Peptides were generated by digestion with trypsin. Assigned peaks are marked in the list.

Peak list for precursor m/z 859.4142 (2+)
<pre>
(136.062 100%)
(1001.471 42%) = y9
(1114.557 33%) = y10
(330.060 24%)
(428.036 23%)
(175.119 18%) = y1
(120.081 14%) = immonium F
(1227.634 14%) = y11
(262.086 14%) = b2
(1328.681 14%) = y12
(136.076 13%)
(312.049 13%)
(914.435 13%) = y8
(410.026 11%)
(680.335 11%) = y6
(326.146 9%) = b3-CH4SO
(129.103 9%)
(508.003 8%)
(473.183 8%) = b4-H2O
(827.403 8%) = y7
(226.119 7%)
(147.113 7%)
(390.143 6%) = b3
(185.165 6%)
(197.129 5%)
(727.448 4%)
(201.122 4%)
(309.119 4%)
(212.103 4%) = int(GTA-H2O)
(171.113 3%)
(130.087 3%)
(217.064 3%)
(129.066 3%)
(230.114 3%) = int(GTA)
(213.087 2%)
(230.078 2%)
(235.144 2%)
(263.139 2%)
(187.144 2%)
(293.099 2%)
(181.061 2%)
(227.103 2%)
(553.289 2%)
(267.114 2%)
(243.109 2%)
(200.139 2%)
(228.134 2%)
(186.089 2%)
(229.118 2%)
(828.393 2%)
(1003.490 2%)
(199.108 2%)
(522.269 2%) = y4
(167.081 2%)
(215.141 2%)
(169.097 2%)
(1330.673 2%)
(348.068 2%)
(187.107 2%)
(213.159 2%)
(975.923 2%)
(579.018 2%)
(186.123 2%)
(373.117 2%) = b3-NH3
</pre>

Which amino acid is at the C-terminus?
That is arginine (R).

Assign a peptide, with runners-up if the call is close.
* M(ox)NQTLLSSFGTAFER	near certain, 99%

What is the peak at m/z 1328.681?
Peak m/z 1328.681 -> y12: the last 12 residues (TLLSSFGTAFER), charge 1+.

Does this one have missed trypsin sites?
Zero missed sites.